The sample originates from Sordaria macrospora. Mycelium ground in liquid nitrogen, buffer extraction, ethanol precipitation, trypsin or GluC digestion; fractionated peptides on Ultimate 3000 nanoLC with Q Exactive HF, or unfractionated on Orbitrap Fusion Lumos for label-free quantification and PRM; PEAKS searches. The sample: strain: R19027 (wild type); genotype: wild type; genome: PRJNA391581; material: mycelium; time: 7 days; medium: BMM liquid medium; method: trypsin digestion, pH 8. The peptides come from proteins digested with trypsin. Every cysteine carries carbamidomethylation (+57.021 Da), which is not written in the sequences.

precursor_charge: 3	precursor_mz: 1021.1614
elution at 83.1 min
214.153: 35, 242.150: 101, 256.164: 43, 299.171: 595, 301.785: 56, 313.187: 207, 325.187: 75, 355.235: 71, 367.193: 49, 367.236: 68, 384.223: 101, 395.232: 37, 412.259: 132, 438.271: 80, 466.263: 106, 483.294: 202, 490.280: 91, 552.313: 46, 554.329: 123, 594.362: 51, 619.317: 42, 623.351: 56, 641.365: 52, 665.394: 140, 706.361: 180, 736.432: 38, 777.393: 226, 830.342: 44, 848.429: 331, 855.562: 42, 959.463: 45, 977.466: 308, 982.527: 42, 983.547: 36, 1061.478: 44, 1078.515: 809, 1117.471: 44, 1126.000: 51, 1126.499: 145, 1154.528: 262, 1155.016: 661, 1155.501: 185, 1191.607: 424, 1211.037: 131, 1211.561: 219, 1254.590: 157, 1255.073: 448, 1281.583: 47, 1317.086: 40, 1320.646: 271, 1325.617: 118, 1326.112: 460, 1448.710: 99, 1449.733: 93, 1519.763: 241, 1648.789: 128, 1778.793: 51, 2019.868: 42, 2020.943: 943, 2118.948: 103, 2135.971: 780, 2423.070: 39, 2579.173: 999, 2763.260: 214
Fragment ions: 214.153 [int QL-CO] | 242.150 [int QL] | 256.164 [int LAA] | 299.171 [b3] | 313.187 [int AQL] | 384.223 [int AQLA] | 395.232 [b4-NH3] | 412.259 [b4] | 466.263 [b5-NH3] | 483.294 [b5] | 490.280 [y4] | 554.329 [b6] | 619.317 [y5] | 623.351 [b7-H2O] | 641.365 [b7] | 706.361 [y6] | 736.432 [b8-H2O] | 777.393 [y7] | 848.429 [y8] | 959.463 [y9-H2O] | 977.466 [y9] | 1061.478 [y10-NH3] | 1078.515 [y10] | 1117.471 [y21-NH3++] | 1126.000 [y21++] | 1154.528 [y22++] | 1191.607 [y11] | 1211.037 [y23++] | 1254.590 [y24++] | 1281.583 [y25-NH3++] | 1317.086 [y26-NH3++] | 1320.646 [y12] | 1325.617 [y26++] | 1519.763 [y14] | 1648.789 [y15] | 2020.943 [y19] | 2118.948 [y20-NH3] | 2135.971 [y20] | 2579.173 [y25] | 2763.260 [y27]
Best candidate: VAQLAASLGDN[Deamidated]GGEEEAKEITEAASEMALR
Certainty: highly likely, 90%
PTMs: deamidation on N11
Molecular formula: C126H209N35O51S
Error: +2.2 ppm
Explained intensity: 73%
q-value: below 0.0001
Species: Sordaria macrospora
Neutral mass: 3060.462 Da